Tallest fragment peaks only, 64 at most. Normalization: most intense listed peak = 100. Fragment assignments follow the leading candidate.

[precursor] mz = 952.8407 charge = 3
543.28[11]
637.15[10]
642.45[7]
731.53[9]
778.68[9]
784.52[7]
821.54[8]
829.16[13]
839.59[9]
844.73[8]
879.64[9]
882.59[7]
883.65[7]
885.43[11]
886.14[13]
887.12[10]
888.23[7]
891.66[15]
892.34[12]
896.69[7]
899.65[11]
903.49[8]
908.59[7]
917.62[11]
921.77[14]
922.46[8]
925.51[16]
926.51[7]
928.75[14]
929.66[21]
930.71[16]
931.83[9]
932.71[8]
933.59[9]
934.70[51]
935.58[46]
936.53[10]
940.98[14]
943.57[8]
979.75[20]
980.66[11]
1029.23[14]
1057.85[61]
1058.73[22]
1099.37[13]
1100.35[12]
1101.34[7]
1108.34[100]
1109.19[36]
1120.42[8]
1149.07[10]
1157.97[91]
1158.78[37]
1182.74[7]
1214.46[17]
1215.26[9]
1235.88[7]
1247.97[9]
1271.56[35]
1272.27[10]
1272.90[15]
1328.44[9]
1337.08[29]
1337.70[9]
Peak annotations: -
Suggested sequence: none found
Measured neutral mass: 2855.500 Da

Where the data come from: The sample was taken from Homo sapiens. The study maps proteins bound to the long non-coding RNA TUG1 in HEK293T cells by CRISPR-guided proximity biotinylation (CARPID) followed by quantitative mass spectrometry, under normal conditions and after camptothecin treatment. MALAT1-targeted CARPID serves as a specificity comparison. Experimental condition: strain: HEK293T; material: cells; treatment: bait: MALAT1-targeting guide RNA; method: CARPID proximity labelling, LC-MS/MS. Protease used: trypsin. The fragment scans are low resolution (about ±0.5 m/z).